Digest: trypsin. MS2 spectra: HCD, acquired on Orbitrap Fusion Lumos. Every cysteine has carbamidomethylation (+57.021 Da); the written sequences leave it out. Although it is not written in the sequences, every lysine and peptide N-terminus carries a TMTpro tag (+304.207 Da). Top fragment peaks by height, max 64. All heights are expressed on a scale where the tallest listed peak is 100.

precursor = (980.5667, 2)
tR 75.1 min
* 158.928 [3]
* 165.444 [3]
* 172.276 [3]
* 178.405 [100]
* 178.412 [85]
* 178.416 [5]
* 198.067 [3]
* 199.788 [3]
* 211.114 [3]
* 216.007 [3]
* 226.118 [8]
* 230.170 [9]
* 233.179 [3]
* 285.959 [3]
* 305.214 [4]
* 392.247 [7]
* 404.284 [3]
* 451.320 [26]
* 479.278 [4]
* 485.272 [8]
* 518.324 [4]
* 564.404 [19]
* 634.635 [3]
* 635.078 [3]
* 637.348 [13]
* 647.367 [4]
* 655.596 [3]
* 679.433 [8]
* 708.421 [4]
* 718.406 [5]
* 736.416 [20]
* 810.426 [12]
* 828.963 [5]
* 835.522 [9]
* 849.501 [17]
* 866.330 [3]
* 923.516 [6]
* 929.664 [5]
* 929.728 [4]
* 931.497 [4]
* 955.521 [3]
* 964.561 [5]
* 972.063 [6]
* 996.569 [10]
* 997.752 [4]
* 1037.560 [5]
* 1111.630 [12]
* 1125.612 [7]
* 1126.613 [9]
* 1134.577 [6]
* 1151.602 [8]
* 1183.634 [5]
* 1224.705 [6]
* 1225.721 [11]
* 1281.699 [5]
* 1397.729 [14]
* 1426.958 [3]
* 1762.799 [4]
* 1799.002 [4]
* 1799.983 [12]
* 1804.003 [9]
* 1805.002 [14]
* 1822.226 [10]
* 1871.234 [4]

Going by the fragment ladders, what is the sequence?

The neutral mass is 1959.119 Da for the 2+ precursor at m/z 980.5667.

y ladder, read from the C-terminal end, beginning with water plus a proton (19.018):
y1 451.320: +432.302 = K(+304.21)
y2 564.404: +113.084 = L/I
y3 679.433: +115.029 = D
y(n) 835.522: +156.089 = a gap that may be R, or G + V (this step gives no order)
y(n) 964.561: +129.039 = E
y(n) 1111.630: +147.069 = F
y(n) 1224.705: +113.075 = L/I
MH+ minus the last y ion: 735.42 = a gap, left open

b fragments, read from the N-terminus, starting with one proton (1.007):
b1 392.247: +391.240 = S with the terminal +304.21
b2 479.278: +87.031 = S
b4 637.348: +158.070 = a gap that may be A + S, or G + T (this step gives no order)
b5 736.416: +99.068 = V
b6 849.501: +113.085 = L/I
b7 996.569: +147.068 = F
b8 1125.612: +129.043 = E
b(n) 1281.699: +156.087 = a gap that may be R, or G + V (this step gives no order)
Spacing between the final b ion and MH+ minus water: 660.42 = a gap, left open

These singly charged ions give only part of the sequence: SS(158.070 Da)VLFE(156.087 Da)DLK. Each L may be isoleucine.

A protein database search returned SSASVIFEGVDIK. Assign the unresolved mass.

AS accounts for the 158.070 gap (calc. 158.069).
GV accounts for the 156.087 gap (calc. 156.090).
Whole peptide: calculated 1959.117 Da, measured 1959.119.

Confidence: almost certain
Fragment matches:
305.214 tag ion
392.247 b1
451.320 y1
479.278 b2
564.404 y2
637.348 b4
679.433 y3
708.421 a5
718.406 b5-H2O
736.416 b5
835.522 y5
849.501 b6
964.561 y6
996.569 b7
1111.630 y7
1125.612 b8
1126.613 b8 13C
1224.705 y8
1281.699 b10